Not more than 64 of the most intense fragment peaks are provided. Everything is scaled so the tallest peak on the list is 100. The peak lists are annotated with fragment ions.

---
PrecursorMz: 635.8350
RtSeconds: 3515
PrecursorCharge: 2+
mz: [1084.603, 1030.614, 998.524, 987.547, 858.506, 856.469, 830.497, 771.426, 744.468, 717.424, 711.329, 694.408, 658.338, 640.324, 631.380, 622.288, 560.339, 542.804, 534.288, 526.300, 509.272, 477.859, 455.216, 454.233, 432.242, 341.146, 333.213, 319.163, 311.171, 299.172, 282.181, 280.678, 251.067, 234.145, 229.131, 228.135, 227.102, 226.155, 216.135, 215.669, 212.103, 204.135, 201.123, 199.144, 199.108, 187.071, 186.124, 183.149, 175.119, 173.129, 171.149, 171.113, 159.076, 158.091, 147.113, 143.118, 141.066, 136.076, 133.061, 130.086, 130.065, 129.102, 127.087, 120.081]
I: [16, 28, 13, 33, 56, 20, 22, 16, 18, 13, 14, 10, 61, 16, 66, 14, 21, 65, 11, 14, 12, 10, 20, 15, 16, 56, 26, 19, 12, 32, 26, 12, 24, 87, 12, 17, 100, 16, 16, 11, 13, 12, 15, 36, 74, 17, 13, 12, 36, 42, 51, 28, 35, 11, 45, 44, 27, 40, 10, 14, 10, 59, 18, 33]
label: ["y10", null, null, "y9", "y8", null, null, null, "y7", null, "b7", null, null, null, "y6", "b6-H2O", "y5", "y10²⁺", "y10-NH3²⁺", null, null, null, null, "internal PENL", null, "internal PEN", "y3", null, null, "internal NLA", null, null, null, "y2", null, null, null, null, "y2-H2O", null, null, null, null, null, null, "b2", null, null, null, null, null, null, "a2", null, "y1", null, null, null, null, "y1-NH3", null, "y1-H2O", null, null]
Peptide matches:
1) ADPENLANLVSK [very high]
Chemical formula: C54H91N15O20 | Share of listed intensity explained: 41% | Observed mass: 1269.655 Da | Residues the ladder does not order: A1-D2, N8-L9

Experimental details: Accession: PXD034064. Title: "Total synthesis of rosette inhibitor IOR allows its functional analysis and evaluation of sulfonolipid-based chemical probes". The proteins underwent trypsin digestion.